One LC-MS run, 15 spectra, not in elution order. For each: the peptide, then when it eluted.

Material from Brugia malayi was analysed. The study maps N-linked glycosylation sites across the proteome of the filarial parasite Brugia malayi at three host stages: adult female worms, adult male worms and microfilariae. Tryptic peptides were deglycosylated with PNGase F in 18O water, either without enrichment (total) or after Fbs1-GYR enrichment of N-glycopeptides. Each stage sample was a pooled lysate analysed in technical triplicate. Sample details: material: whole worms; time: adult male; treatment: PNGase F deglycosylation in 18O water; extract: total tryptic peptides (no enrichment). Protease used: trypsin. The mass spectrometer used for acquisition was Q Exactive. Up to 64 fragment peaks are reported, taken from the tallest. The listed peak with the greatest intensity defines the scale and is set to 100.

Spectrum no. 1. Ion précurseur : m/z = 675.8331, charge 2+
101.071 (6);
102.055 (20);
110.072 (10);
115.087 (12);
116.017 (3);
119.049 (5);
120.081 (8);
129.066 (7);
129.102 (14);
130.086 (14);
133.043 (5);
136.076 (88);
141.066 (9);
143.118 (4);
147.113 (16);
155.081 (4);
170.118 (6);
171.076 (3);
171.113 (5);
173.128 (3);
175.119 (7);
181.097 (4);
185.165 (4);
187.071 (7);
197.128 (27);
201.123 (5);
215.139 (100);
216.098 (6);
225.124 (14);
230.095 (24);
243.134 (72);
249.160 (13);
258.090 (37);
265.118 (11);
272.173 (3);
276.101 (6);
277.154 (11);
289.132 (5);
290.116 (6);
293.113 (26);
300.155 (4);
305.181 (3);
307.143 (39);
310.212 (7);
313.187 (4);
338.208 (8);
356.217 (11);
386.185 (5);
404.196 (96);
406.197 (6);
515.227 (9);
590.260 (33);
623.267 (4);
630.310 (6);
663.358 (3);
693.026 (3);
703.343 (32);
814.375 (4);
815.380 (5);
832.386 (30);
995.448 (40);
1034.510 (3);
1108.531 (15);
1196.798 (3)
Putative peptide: ELIYELGEPC[Carbamidomethyl]K (very high, 99%)
Annotated peaks:
102.055 a1
129.102 y1-H2O
130.086 y1-NH3
133.043 immonium C(cam)
136.076 immonium Y
143.118 LG-CO internal
147.113 y1
171.113 LG internal
187.071 GE internal
215.139 a2
225.124 b2-H2O
230.095 PC[Carbamidomethyl]-CO internal
243.134 b2
249.160 IY-CO internal
258.090 PC[Carbamidomethyl] internal
265.118 YE-CO internal
277.154 IY internal
289.132 y2-H2O
290.116 y2-NH3
293.113 YE internal
300.155 ELG internal
307.143 y2
338.208 b3-H2O
356.217 b3
386.185 y3-H2O
404.196 y3
406.197 IYE internal
515.227 y4-H2O
590.260 y5
630.310 b5-H2O
703.343 y6
814.375 y7-H2O
832.386 y7
995.448 y8
1108.531 y9
Recorded at 131.7 min

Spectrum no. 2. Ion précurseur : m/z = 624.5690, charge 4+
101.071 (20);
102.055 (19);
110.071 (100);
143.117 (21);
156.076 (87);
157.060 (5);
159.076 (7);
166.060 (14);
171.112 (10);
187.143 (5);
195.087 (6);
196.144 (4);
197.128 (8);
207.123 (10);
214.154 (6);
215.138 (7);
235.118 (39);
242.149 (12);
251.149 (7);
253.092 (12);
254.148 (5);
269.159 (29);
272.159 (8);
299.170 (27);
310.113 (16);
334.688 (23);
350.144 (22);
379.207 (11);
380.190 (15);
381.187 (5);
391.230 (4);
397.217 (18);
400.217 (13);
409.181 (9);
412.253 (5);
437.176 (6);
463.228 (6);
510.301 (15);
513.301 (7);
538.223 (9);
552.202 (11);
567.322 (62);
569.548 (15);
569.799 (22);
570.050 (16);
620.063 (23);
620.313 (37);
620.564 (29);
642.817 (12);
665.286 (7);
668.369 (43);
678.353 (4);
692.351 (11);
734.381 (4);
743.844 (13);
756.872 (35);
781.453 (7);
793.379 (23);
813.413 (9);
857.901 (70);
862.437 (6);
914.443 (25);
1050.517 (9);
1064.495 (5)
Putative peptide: SDPHDITGLQIHGDVELTGIQIH (very high, 99%)
Annotated peaks:
101.071 immonium Q
102.055 immonium E
110.071 immonium H
143.117 GL-CO internal
156.076 y1
159.076 TG internal
171.112 GL internal
187.143 IT-CO internal
195.087 HG internal
197.128 IT-H2O internal
207.123 PH-CO internal
214.154 LQ-CO internal
215.138 IT internal
235.118 PH internal
242.149 LQ internal
251.149 y2-H2O
253.092 HD internal
254.148 ITG-H2O internal
269.159 y2
272.159 ITG internal
299.170 GLQ internal
310.113 HGD internal
334.688 y6++
350.144 DPH internal
379.207 y3-H2O
380.190 y3-NH3
391.230 y7++
397.217 y3
400.217 TGLQ internal
409.181 a4
412.253 GLQI internal
437.176 b4
463.228 PHDI internal
510.301 y4
552.202 b5
567.322 y5
620.063 parent-H2O++++
620.313 parent-NH3++++
620.564 parent-NH3++++ isotope
665.286 b6
668.369 y6
743.844 b14++
781.453 y7
793.379 b15++
857.901 b16++
914.443 b17++
1064.495 b10
Recorded at 156.7 min

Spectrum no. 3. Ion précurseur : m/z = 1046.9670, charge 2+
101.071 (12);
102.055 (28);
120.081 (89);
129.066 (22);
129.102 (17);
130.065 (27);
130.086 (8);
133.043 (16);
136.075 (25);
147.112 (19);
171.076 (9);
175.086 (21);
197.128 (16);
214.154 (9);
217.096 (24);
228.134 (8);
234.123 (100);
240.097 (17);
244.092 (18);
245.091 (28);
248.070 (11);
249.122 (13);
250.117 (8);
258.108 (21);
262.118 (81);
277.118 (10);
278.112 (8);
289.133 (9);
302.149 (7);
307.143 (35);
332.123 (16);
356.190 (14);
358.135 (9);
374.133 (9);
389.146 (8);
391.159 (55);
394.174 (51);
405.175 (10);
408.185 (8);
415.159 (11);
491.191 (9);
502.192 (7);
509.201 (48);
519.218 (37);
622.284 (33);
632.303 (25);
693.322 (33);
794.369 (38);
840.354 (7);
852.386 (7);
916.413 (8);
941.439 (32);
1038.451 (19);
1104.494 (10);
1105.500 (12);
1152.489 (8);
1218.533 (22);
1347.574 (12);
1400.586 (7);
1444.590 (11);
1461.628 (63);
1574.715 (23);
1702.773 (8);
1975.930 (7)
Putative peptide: NFEQINENYFTALDSC[Carbamidomethyl]K (very high, 99%)
Annotated peaks:
101.071 immonium Q
102.055 immonium E
120.081 immonium F
129.102 y1-H2O
130.086 y1-NH3
133.043 immonium C(cam)
136.075 immonium Y
147.112 y1
228.134 IN internal
234.123 a2
240.097 EQ-H2O internal
244.092 NE internal
245.091 b2-NH3
248.070 SC[Carbamidomethyl] internal
249.122 FT internal
250.117 NY-CO internal
258.108 EQ internal
262.118 b2
277.118 FE internal
278.112 NY internal
289.133 y2-H2O
307.143 y2
356.190 QIN internal
358.135 NEN internal
374.133 b3-NH3
391.159 b3
394.174 y3
405.175 FEQ internal
491.191 y4-H2O
502.192 b4-NH3
509.201 y4
519.218 b4
622.284 y5
632.303 b5
693.322 y6
794.369 y7
916.413 y15++
941.439 y8
1038.451 parent-NH3++
1104.494 y9
1105.500 y9 isotope
1152.489 b9
1218.533 y10
1347.574 y11
1444.590 y12-NH3
1461.628 y12
1574.715 y13
1702.773 y14
Recorded at 141.8 min

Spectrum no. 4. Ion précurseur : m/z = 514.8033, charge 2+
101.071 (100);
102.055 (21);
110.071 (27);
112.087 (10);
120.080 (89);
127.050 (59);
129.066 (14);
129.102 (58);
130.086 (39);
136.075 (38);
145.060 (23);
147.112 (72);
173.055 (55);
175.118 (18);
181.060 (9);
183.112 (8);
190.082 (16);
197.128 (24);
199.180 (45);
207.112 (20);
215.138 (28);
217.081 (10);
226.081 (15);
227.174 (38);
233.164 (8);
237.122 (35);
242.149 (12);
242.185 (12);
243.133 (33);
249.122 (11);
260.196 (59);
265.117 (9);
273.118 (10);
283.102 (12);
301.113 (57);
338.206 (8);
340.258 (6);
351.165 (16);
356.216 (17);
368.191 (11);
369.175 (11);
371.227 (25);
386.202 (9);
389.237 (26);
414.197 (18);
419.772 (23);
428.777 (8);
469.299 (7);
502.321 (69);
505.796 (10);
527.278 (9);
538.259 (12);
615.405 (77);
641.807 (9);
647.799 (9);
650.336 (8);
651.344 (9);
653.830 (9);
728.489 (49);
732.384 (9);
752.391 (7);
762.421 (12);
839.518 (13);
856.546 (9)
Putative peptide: GDQLILEIK (very high, 99%)
Annotated peaks:
101.071 immonium Q
102.055 immonium E
129.102 y1-H2O
130.086 y1-NH3
145.060 a2
147.112 y1
173.055 b2
199.180 LI-CO internal
215.138 LE-CO internal
227.174 LI internal
242.149 QL internal
242.185 y2-H2O
243.133 LE internal
260.196 y2
273.118 a3
283.102 b3-H2O
301.113 b3
338.206 ILE-H2O internal
340.258 LIL internal
356.216 ILE internal
371.227 y3-H2O
386.202 a4
389.237 y3
414.197 b4
419.772 y7-H2O++
428.777 y7++
469.299 LILE internal
502.321 y4
505.796 parent-H2O++
527.278 b5
615.405 y5
728.489 y6
839.518 y7-NH3
856.546 y7
Recorded at 136.9 min

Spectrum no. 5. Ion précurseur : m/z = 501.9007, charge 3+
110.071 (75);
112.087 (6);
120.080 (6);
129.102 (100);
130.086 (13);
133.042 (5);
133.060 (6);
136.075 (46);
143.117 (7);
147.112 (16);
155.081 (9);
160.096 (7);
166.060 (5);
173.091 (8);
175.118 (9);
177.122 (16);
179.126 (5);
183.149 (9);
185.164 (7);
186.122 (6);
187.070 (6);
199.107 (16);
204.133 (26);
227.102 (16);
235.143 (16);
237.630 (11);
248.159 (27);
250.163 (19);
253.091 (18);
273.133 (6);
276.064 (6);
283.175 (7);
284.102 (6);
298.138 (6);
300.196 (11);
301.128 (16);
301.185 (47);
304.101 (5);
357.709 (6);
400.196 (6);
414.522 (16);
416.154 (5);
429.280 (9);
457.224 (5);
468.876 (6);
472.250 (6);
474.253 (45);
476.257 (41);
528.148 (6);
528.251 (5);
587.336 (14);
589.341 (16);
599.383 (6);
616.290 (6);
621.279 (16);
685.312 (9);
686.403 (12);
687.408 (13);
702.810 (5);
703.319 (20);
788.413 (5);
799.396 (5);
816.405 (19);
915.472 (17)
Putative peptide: VYHDC[Carbamidomethyl]DDGLKPGK (very high, 99%)
Annotated peaks:
110.071 immonium H
129.102 y1-H2O
130.086 y1-NH3
133.042 immonium C(cam)
136.075 immonium Y
147.112 y1
186.122 y2-H2O
204.133 y2
235.143 a2
283.175 y3-H2O
300.196 y6++
301.185 y3
357.709 y7++
400.196 b3
414.522 y11+++
416.154 YHD internal
429.280 y4
468.876 y12+++
528.148 HDC[Carbamidomethyl]D internal
599.383 y6
621.279 y11++
702.810 y12++
Another precursor seems to contribute: KVGESDSIVLPEAR [z=3] - y1 175.118, y4 472.250, b6 616.290, b7 703.319, b8 816.405, b9 915.472
Recorded at 139.1 min

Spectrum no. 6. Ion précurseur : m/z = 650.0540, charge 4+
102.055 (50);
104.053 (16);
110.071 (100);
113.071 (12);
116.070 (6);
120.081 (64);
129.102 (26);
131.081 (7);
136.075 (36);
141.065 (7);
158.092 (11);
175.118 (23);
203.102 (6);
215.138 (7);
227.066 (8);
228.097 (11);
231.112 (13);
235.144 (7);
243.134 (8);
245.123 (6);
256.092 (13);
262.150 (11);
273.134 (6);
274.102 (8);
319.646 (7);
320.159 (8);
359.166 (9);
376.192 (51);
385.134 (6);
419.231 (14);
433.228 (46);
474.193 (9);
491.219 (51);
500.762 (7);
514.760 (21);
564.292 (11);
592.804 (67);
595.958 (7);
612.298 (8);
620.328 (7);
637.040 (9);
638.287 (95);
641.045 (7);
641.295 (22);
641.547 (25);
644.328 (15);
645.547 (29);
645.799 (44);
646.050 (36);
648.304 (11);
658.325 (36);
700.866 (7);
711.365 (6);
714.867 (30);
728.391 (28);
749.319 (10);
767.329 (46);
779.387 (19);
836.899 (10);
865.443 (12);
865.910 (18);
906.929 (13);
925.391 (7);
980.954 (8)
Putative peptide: KGDTLNVHYVGMLEDGTEFDNSR (very high, 99%)
Annotated peaks:
102.055 immonium E
104.053 immonium M
110.071 immonium H
120.081 immonium F
136.075 immonium Y
158.092 y1-NH3
175.118 y1
215.138 TL internal
243.134 LE internal
245.123 y2-NH3
256.092 GDT-H2O internal
262.150 y2
274.102 GDT internal
319.646 y5++
320.159 YVG internal
359.166 y3-NH3
376.192 y3
433.228 b8++
474.193 y4-NH3
491.219 y4
514.760 b9++
564.292 b10++
592.804 b11++
612.298 b6-NH3
638.287 y5
645.547 parent-H2O++++
645.799 parent-NH3++++
646.050 parent-NH3++++ isotope
658.325 b12++
711.365 b7-NH3
714.867 b13++
728.391 b7
749.319 y6-H2O
767.329 y6
779.387 b14++
836.899 b15++
865.443 b8
906.929 b17-H2O++
925.391 y8
Recorded at 157.5 min

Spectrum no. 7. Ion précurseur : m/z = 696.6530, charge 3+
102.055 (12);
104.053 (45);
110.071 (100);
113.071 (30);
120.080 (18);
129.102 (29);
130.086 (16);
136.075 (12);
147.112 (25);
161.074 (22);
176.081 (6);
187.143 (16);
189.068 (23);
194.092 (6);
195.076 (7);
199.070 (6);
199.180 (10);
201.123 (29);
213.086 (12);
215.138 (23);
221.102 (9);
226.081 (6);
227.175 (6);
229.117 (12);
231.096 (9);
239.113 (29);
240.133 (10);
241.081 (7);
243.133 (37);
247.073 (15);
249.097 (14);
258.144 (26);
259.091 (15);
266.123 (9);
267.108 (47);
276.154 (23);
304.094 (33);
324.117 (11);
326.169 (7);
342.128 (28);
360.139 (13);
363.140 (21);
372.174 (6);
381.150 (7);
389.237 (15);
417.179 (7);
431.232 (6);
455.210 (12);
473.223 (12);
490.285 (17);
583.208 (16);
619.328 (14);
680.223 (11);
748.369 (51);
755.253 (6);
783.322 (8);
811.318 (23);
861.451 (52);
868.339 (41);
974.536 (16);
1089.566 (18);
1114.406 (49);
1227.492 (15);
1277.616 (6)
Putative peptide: HENSDDIGMDIIEETIEK (very high, 99%)
Annotated peaks:
102.055 immonium E
104.053 immonium M
110.071 immonium H
129.102 y1-H2O
130.086 y1-NH3
147.112 y1
161.074 GM-CO internal
187.143 TI-CO internal
189.068 GM internal
199.180 II-CO internal
201.123 DI-CO internal
213.086 ET-H2O internal
215.138 TI internal
226.081 b4-NH3++
227.175 II internal
229.117 DI internal
231.096 ET internal
239.113 a2
241.081 EE-H2O internal
243.133 IE internal
247.073 MD internal
249.097 b2-H2O
258.144 y2-H2O
259.091 EE internal
267.108 b2
276.154 y2
304.094 GMD internal
342.128 EET-H2O internal
360.139 EET internal
363.140 b3-H2O
372.174 IEE internal
381.150 b3
389.237 y3
417.179 DIGM internal
431.232 y7++
473.223 IEET internal
490.285 y4
583.208 b5
619.328 y5
680.223 b6-H2O
748.369 y6
783.322 a7
811.318 b7
861.451 y7
868.339 b8
974.536 y8
1089.566 y9
1114.406 b10
1227.492 b11
1277.616 y11
Recorded at 161.2 min

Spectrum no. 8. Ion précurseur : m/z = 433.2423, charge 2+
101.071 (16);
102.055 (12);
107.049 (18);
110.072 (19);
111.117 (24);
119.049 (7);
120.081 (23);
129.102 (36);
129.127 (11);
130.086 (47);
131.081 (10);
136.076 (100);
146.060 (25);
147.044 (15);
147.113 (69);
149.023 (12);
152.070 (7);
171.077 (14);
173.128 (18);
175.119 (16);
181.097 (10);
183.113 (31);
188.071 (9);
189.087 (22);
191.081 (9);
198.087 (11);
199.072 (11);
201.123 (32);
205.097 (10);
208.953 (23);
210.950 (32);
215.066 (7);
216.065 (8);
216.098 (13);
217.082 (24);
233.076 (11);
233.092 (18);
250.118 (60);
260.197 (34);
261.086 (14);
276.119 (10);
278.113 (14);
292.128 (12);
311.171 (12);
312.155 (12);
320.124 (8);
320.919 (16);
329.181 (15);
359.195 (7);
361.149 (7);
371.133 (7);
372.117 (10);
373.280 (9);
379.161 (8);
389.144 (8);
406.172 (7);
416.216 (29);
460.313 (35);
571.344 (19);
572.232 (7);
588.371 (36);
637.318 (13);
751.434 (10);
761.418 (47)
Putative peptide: NYQSLIK (very high, 99%)
Annotated peaks:
101.071 immonium Q
129.102 y1-H2O
130.086 y1-NH3
136.076 immonium Y
147.113 y1
250.118 a2
260.197 y2
261.086 b2-NH3
278.113 b2
311.171 QSL-H2O internal
329.181 QSL internal
361.149 YQS-H2O internal
373.280 y3
379.161 YQS internal
389.144 b3-NH3
406.172 b3
460.313 y4
571.344 y5-NH3
588.371 y5
751.434 y6
Recorded at 120.5 min

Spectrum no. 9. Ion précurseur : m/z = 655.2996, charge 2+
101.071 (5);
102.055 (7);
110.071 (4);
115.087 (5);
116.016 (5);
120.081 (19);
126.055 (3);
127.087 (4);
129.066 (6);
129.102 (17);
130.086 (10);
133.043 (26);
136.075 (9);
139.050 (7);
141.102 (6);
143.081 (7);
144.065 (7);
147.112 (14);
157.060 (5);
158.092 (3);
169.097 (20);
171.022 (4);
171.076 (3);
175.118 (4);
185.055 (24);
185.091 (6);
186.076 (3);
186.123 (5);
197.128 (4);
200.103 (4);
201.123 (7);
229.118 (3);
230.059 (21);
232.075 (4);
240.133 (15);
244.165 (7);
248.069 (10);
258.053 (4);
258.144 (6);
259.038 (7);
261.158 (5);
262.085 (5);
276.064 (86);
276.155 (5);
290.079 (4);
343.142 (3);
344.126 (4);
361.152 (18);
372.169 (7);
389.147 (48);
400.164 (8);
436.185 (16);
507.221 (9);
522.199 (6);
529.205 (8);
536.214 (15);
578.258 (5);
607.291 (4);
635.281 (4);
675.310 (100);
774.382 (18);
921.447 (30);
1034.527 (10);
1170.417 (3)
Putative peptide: C[Carbamidomethyl]DIFVPAAC[Carbamidomethyl]EK (very high, 99%)
Annotated peaks:
102.055 immonium E
115.087 AA-CO internal
120.081 immonium F
129.102 y1-H2O
130.086 y1-NH3
133.043 a1
141.102 PA-CO internal
143.081 AA internal
147.112 y1
169.097 PA internal
197.128 VP internal
201.123 DI-CO internal
229.118 DI internal
232.075 AC[Carbamidomethyl] internal
240.133 PAA internal
248.069 a2
258.053 b2-H2O
258.144 y2-H2O
261.158 IF internal
262.085 C[Carbamidomethyl]E-CO internal
276.064 b2
276.155 y2
290.079 C[Carbamidomethyl]E internal
361.152 a3
389.147 b3
400.164 PAAC[Carbamidomethyl] internal
436.185 y3
507.221 y4
529.205 PAAC[Carbamidomethyl]E internal
536.214 b4
578.258 y5
607.291 a5
635.281 b5
675.310 y6
774.382 y7
921.447 y8
1034.527 y9
Recorded at 124.2 min

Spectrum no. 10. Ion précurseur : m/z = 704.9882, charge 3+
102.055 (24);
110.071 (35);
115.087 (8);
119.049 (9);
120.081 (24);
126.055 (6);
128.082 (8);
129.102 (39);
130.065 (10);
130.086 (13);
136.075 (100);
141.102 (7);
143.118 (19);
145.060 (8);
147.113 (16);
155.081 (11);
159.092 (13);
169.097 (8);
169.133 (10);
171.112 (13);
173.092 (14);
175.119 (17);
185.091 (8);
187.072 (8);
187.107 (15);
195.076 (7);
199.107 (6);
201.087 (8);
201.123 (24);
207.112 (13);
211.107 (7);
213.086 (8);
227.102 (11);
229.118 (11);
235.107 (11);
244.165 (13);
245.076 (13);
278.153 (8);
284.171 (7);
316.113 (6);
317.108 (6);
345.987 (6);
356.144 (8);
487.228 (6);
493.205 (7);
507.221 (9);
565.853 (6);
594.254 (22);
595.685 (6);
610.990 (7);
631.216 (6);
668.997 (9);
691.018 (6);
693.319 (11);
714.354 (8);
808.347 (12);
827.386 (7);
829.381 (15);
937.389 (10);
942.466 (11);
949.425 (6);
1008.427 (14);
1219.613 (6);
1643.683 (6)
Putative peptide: GDKWAGVDIYAEDVSDNMK (very high, 99%)
Annotated peaks:
102.055 immonium E
129.102 y1-H2O
130.086 y1-NH3
136.075 immonium Y
145.060 a2
147.113 y1
159.092 immonium W
278.153 y2
316.113 AED internal
317.108 SDN internal
487.228 b4
507.221 y4
594.254 y5
693.319 y6
714.354 b7
808.347 y7
829.381 b8
937.389 y8
942.466 b9
1008.427 y9
Recorded at 148.3 min

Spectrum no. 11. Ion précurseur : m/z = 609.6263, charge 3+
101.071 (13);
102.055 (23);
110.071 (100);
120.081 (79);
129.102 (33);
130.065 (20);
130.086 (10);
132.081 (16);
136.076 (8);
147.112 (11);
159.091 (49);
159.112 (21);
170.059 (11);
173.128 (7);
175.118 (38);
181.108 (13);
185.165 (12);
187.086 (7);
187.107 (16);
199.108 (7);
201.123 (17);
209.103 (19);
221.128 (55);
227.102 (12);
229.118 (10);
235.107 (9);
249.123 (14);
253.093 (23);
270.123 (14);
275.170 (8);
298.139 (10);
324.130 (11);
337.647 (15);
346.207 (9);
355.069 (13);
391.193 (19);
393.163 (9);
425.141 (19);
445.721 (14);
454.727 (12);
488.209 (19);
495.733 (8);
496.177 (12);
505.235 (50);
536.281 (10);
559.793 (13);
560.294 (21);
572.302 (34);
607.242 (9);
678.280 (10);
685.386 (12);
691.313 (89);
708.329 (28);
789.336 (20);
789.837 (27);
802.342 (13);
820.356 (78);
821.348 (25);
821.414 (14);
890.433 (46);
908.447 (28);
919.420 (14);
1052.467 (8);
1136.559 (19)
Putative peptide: VLAHDGDLSVEWNSER (very high, 99%)
Annotated peaks:
102.055 immonium E
110.071 immonium H
159.091 immonium W
159.112 SV-CO internal
173.128 LS-CO internal
175.118 y1
181.108 AH-CO internal
185.165 a2
187.107 SV internal
201.123 LS internal
209.103 AH internal
229.118 DL internal
253.093 HD internal
324.130 AHD internal
337.647 y5-NH3++
391.193 y3
425.141 HDGD internal
445.721 b9-H2O++
454.727 b9++
488.209 y4-NH3
505.235 y4
536.281 b5
691.313 y5
708.329 b7
802.342 y6-H2O
820.356 y6
821.414 b8
890.433 b9-H2O
908.447 b9
919.420 y7
1136.559 b11
Recorded at 142.2 min

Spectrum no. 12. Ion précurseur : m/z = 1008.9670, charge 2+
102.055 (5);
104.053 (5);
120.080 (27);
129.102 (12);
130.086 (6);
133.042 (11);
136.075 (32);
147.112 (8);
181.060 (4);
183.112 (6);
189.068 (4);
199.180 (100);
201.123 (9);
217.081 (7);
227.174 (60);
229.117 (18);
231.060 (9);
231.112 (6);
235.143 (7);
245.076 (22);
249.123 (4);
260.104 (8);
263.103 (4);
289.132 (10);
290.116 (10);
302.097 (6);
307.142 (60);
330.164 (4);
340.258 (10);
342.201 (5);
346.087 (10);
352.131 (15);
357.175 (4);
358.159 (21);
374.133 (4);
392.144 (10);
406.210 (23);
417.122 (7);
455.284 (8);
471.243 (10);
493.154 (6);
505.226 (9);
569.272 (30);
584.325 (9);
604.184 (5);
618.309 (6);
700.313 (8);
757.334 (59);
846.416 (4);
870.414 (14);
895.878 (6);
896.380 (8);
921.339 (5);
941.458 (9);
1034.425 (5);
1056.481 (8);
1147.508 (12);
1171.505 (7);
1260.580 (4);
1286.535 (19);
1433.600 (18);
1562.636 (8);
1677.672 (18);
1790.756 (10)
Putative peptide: LIIDEFDDDAIGMYVC[Carbamidomethyl]K (very high, 99%)
Annotated peaks:
102.055 immonium E
104.053 immonium M
120.080 immonium F
129.102 y1-H2O
130.086 y1-NH3
133.042 immonium C(cam)
136.075 immonium Y
147.112 y1
189.068 GM internal
199.180 a2
201.123 ID-CO internal
217.081 DE-CO internal
227.174 b2
229.117 ID internal
231.060 DD internal
245.076 DE internal
260.104 VC[Carbamidomethyl] internal
263.103 FD internal
289.132 y2-H2O
290.116 y2-NH3
302.097 DDA internal
307.142 y2
340.258 b3
342.201 IID internal
346.087 DDD internal
352.131 GMY internal
357.175 DAIG internal
358.159 IDE internal
374.133 DEF-H2O internal
392.144 DEF internal
406.210 y3
417.122 DDDA internal
455.284 b4
471.243 IIDE internal
493.154 FDDD internal
505.226 IDEF internal
569.272 y4
584.325 b5
700.313 y5
757.334 y6
846.416 b7
870.414 y7
895.878 y15++
896.380 y15++ isotope
941.458 y8
1056.481 y9
1147.508 b10
1171.505 y10
1286.535 y11
1433.600 y12
1562.636 y13
1677.672 y14
1790.756 y15
Recorded at 154.8 min

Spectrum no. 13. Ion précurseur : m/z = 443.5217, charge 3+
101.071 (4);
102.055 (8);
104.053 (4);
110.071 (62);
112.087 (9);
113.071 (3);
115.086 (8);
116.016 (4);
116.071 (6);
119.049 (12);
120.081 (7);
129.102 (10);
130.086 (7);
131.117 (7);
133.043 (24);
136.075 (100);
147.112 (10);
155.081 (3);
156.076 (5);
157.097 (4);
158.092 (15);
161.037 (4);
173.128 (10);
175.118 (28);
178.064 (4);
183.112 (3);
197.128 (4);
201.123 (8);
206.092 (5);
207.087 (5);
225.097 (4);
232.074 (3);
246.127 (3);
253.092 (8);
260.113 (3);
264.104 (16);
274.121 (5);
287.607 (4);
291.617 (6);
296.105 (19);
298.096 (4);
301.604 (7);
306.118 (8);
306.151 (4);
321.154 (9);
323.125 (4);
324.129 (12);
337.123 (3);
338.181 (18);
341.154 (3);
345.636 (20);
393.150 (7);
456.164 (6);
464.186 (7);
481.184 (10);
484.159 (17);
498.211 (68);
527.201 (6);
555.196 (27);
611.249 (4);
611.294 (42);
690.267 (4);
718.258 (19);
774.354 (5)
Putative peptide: ADHC[Carbamidomethyl]AYLC[Carbamidomethyl]YR (very high, 99%)
Annotated peaks:
110.071 immonium H
112.087 immonium R-NH3
133.043 immonium C(cam)
136.075 immonium Y
158.092 y1-NH3
175.118 y1
225.097 DH-CO internal
232.074 C[Carbamidomethyl]A internal
246.127 LC[Carbamidomethyl]-CO internal
253.092 DH internal
274.121 LC[Carbamidomethyl] internal
298.096 HC[Carbamidomethyl] internal
306.118 b3-H2O
306.151 y4++
321.154 y2-NH3
324.129 b3
338.181 y2
456.164 a4
481.184 y3-NH3
484.159 b4
498.211 y3
527.201 a5
555.196 b5
611.294 y4
690.267 a6
718.258 b6
774.354 y5
Recorded at 134.4 min

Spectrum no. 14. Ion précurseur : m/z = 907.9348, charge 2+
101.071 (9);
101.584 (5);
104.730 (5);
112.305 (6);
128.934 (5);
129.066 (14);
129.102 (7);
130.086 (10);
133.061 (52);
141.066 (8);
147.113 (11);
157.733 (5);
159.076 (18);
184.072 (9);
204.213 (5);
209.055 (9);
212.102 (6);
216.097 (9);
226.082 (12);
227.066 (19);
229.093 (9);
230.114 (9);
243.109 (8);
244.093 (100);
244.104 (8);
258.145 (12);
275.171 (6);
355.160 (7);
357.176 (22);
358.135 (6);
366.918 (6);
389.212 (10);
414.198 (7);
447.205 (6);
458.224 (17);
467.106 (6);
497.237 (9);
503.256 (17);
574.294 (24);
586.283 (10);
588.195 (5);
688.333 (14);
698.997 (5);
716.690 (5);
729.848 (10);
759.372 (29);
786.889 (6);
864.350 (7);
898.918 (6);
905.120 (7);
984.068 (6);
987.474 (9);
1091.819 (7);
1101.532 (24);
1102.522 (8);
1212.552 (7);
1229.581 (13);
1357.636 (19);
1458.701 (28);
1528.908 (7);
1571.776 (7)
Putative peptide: DQITGAQNDLANANNQK (very high, 99%)
Annotated peaks:
101.071 immonium Q
129.066 GA internal
129.102 y1-H2O
130.086 y1-NH3
141.066 TG-H2O internal
147.113 y1
159.076 TG internal
212.102 TGA-H2O internal
216.097 a2
226.082 b2-H2O
227.066 b2-NH3
229.093 NN internal
230.114 TGA internal
243.109 QN internal
244.093 b2
258.145 y2-NH3
275.171 y2
357.176 b3
358.135 QND internal
389.212 y3
414.198 NDLA internal
458.224 b4
497.237 b5-H2O
503.256 y4
574.294 y5
586.283 b6
688.333 y6
729.848 y14++
759.372 y7
898.918 parent-H2O++
987.474 y9
1101.532 y10
1212.552 y11-NH3
1229.581 y11
1357.636 y13
1458.701 y14
1571.776 y15
Recorded at 94.5 min

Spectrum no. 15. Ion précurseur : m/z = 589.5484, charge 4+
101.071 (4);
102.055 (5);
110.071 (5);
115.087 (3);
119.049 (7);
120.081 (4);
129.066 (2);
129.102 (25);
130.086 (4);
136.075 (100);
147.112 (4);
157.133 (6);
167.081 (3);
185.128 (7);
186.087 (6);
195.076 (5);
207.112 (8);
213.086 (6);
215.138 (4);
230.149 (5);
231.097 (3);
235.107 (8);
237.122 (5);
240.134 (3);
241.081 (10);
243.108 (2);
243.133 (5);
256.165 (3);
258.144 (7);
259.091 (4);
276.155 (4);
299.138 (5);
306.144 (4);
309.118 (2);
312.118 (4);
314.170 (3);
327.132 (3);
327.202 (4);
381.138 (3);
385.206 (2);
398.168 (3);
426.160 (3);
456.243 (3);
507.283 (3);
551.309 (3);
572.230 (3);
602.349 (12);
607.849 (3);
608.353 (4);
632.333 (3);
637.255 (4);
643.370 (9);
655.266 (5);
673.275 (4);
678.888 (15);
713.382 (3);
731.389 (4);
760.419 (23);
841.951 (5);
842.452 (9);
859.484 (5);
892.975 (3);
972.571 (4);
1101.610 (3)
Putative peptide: EEANQTYYAALEIKEPTKEK (very high, 99%)
Annotated peaks:
101.071 immonium Q
102.055 a1
129.102 y1-H2O
130.086 y1-NH3
136.075 immonium Y
147.112 y1
157.133 AL-CO internal
185.128 AL internal
186.087 AN internal
207.112 YA-CO internal
215.138 LE-CO internal
230.149 TK internal
231.097 a2
235.107 YA internal
241.081 b2-H2O
243.108 NQ internal
243.133 LE internal
256.165 AAL internal
258.144 y2-H2O
259.091 b2
276.155 y2
299.138 YY-CO internal
306.144 YAA internal
312.118 b3-H2O
314.170 ALE internal
327.132 YY internal
327.202 PTK internal
385.206 AALE internal
398.168 YYA internal
426.160 b4-H2O
456.243 KEPT internal
507.283 y13+++
551.309 y9++
572.230 b5
602.349 y5
607.849 y10++
608.353 y10++ isotope
643.370 y11++
655.266 b6-H2O
673.275 b6
678.888 y12++
713.382 y6-H2O
731.389 y6
760.419 y13++
841.951 y14++
842.452 y7-NH3
859.484 y7
972.571 y8
1101.610 y9
Recorded at 146.6 min